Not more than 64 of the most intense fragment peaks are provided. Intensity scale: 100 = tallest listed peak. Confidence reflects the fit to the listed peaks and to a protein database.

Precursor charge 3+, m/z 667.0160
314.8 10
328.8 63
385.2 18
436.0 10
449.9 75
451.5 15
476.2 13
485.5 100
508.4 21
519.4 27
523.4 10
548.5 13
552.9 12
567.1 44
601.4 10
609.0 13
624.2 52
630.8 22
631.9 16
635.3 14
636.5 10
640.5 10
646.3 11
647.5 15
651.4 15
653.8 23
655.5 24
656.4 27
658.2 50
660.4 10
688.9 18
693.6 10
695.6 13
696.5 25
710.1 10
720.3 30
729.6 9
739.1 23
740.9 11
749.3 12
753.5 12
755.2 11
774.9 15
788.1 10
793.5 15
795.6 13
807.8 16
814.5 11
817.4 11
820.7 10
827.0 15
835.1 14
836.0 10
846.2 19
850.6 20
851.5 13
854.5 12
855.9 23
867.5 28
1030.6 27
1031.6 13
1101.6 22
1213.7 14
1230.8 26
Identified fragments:
y4 523.4
y6 753.5
y7 867.5
y8 1030.6
y9 1101.6
y10 1230.8
y12^2 740.9
b2 519.4
b3 656.4
b3^2 328.8
b5^2 449.9
b6^2 485.5
b7^2 567.1
b8^2 624.2
b10^2 739.1
b12^2 855.9
y8+i 1031.6
First choice: [TMTpro]-TLHIEAYNETFSNR
Probability: 99%
Not ruled out: none
Modified residues: a TMTpro tag on the N-terminus | Chemical formula: C82[13C]7H136N22[15N]2O28 | Calculated mass: 1998.0131 Da | Mass error: +6.5 ppm | Matched intensity: 45% | Bonds covered: 9 of 13 | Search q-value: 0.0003 | Source protein: SEC14-like protein 1 (SEC14L1, Q92503) | Position in protein: 92-105 | Species: Homo sapiens | Order not fixed by the main ion series: T1-L2, E9-T10, F11-S12, N13-R14

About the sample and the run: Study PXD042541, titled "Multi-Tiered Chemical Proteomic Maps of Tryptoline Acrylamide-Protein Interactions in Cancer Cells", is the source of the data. Origin (species): Homo sapiens. The study maps protein targets of stereochemically defined, alkyne-tagged tryptoline acrylamide electrophiles (stereoprobes) in human cancer cells. It combines protein-directed and cysteine-directed activity-based protein profiling of compound-treated cells. Each run appears to combine several compound treatments in one multiplexed sample. Human cancer cells treated with alkynylated stereoprobes; labelled proteins enriched and analysed by multiplexed chemoproteomic LC-MS/MS on Orbitrap Fusion/Eclipse. The sample: strain: Ramos; material: cells. The proteins were cleaved with trypsin. Fragmentation mode: CID. The fragment scans are low resolution (about ±0.5 m/z).